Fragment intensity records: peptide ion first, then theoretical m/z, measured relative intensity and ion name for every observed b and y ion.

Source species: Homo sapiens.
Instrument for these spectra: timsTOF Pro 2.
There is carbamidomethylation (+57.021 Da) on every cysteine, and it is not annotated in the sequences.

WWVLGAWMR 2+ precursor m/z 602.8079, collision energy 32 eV
733.3814 ... 999 "y6", 832.4498 ... 545 "y7", 373.1659 ... 409 "b2", 563.2759 ... 363 "y4", 492.2387 ... 250 "y3", 620.2973 ... 250 "y5", 642.3398 ... 250 "b5", 1018.5291 ... 238 "y8"

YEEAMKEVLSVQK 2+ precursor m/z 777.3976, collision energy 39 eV
147.1128 ... 999 "y1", 461.2718 ... 906 "y4", 930.5618 ... 759 "y8", 624.2334 ... 706 "b5", 422.1558 ... 599 "b3", 574.3559 ... 586 "y5", 673.4243 ... 533 "y6", 293.1132 ... 519 "b2", 493.1929 ... 440 "b4", 1180.5554 ... 400 "b10"
1132.6394 ... 360 "y10", 881.3710 ... 346 "b7", 1261.6820 ... 333 "y11", 1279.6239 ... 293 "b11", 1061.6023 ... 280 "y9", 275.1714 ... 266 "y2", 1407.6825 ... 146 "b12"

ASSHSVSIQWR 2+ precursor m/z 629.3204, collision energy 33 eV
361.1983 ... 999 "y2", 689.3729 ... 975 "y5", 875.4734 ... 642 "y7", 470.1994 ... 595 "b5", 602.3409 ... 523 "y4", 788.4413 ... 262 "y6"